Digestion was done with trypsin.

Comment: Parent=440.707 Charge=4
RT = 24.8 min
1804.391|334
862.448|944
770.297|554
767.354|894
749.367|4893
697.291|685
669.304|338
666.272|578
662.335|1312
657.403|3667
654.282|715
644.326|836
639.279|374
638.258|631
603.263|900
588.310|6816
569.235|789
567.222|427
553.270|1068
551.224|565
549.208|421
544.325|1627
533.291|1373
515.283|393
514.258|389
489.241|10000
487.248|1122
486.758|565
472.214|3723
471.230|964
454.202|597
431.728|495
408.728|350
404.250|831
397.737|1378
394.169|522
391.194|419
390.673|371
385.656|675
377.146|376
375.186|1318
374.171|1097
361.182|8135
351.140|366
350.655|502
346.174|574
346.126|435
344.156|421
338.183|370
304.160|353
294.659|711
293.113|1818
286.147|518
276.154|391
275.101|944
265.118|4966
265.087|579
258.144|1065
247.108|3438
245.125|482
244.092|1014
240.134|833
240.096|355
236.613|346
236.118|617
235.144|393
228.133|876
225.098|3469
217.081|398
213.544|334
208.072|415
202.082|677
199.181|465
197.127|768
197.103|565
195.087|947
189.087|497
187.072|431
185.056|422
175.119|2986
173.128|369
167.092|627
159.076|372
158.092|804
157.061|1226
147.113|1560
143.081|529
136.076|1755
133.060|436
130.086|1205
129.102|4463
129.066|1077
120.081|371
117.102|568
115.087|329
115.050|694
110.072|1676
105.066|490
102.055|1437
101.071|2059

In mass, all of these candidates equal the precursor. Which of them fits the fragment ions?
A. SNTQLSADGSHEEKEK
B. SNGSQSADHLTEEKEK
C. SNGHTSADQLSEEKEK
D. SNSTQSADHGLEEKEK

Pick C, SNGHTSADQLSEEKEK. The counts of b and y ions that match are 6 for A, 6 for B, 13 for C and 6 for D.

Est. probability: 99%
Peaks accounted for: 147.113 [y1] | 276.154 [y2] | 404.250 [y3] | 533.291 [y4] | 662.335 [y5] | 749.367 [y6] | 375.186 [y6++] | 862.448 [y7] | 431.728 [y7++] | 553.270 [y9++] | 202.082 [b2] | 770.297 [b8] | 385.656 [b8++] | 129.102 [y1-H2O] | 130.086 [y1-NH3] | 258.144 [y2-H2O] | 515.283 [y4-H2O] | 644.326 [y5-H2O] | 487.248 [y8-NH3++] | 185.056 [b2-NH3] | 377.146 [b8-NH3++] | 346.126 [SEE internal] | 101.071 [imm Q] | 102.055 [imm E] | 110.072 [imm H]